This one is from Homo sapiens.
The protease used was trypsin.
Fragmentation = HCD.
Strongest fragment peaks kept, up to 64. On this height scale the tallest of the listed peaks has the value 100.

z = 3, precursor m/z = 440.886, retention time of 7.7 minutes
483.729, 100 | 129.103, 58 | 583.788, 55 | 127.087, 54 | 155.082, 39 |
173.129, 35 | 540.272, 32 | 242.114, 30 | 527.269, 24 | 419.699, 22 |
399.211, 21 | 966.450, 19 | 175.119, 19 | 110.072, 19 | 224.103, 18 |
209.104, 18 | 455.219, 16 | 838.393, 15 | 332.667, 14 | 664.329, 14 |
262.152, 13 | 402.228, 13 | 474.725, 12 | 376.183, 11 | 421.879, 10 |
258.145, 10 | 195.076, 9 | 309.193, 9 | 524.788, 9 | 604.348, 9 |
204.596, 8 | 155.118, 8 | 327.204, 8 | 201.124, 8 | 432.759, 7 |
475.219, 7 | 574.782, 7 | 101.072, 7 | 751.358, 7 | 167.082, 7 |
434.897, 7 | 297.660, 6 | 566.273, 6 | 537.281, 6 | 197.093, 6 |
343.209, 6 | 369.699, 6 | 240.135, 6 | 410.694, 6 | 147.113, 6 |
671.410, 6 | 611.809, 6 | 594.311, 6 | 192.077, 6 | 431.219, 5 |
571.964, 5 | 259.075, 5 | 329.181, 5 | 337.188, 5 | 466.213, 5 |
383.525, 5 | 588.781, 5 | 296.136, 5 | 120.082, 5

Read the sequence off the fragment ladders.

Neutral mass 1319.636 Da (precursor m/z 440.886, 3+).

Start at 19.018 (water plus a proton) and follow the y series from the C-terminus:
y1 175.119: +156.101 = R
y2 262.152: +87.033 = S
y3 399.211: +137.059 = H
y4 527.269: +128.058 = Q
y5 664.329: +137.060 = H
y6 751.358: +87.029 = S
y7 838.393: +87.035 = S
y? 966.450: +128.057 = a mass that would fit Q, or A + G
Gap from the last y ion to MH+: 354.19 = residues not identified by this step

b fragments, read from the N-terminus, starting with one proton (1.007):
b2 155.082: +154.075 = a mass that would fit G + P
b3 242.114: +87.032 = S

Given the precursor mass, the b ion at 242.114 and the y ion at 966.450 break bonds that are 113.09 apart: L/I

These singly charged ions give only part of the sequence: (154.075 Da)SL(128.057 Da)SSHQHSR. Leu and Ile weigh the same, so both are written L.

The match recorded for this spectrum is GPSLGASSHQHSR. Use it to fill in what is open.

The gap of 154.075 is GP, calculated 154.074.
The gap of 128.057 is GA, calculated 128.059.
Whole peptide: calculated 1319.633 Da, measured 1319.636.

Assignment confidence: very high, 99%
Annotation:
ion	m/z
y1+	175.119
y2+	262.152
y3+	399.211
y4+	527.269
y5+	664.329
y5++	332.667
y6+	751.358
y6++	376.183
y7+	838.393
y7++	419.699
y8++	455.219
y9+	966.450
y9++	483.729
y10++	540.272
y11++	583.788
y12+++	421.879
b2+	155.082
b3+	242.114
y7-H2O++	410.694
y9-H2O++	474.725
y9-NH3++	475.219
y11-H2O++	574.782
b3-H2O+	224.103
b4-H2O+	337.188
a2+	127.087
internal SL-CO	173.129
internal SL	201.124
internal SLG-H2O	240.135
internal SLG	258.145
internal SLGA	329.181
immonium Q	101.072
immonium H	110.072